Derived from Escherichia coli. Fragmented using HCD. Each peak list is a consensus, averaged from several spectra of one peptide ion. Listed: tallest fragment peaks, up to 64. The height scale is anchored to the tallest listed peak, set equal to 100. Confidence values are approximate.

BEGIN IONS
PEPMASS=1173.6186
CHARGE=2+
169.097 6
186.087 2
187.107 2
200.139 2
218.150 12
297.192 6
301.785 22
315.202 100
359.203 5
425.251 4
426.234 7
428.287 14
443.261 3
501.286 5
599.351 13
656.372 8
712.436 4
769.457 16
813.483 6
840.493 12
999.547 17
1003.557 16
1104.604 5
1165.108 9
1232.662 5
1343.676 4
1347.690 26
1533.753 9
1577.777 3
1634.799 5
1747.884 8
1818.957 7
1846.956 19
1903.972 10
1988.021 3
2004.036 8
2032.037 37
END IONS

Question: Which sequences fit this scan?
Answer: RTTPSIIAYTQDGETLVGQPAK
How sure: very strong

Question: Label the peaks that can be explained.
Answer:
y2	218.150
y3	315.202
y4	443.261
y6	599.351
y7	712.436
y8	813.483
y10	999.547
y13	1343.676
y15	1577.777
y19	1988.021
b3	359.203
b6	656.372
b7	769.457
b8	840.493
b9	1003.557
b10	1104.604
b11	1232.662
b12	1347.690
b14	1533.753
b15	1634.799
b16	1747.884
b17	1846.956
b18	1903.972
b19	2032.037
y2-H2O	200.139
y3-H2O	297.192
y4-H2O	425.251
y4-NH3	426.234
a17	1818.957
a19	2004.036
precursor-NH3++	1165.108
PA internal	169.097
GQ internal	186.087

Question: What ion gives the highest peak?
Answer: That's y3 at m/z 315.202, in other words the last 3 residues (PAK), charge 1+.

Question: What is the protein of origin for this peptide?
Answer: Chaperone protein DnaK (dnaK, P0A6Y8), residues 34 to 55.

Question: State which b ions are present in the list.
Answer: b3, b6, b7, b8, b9, b10, b11, b12, b14, b15, b16, b17, b18 and b19.

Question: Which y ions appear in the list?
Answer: y2, y3, y4, y6, y7, y8, y10, y13, y15 and y19.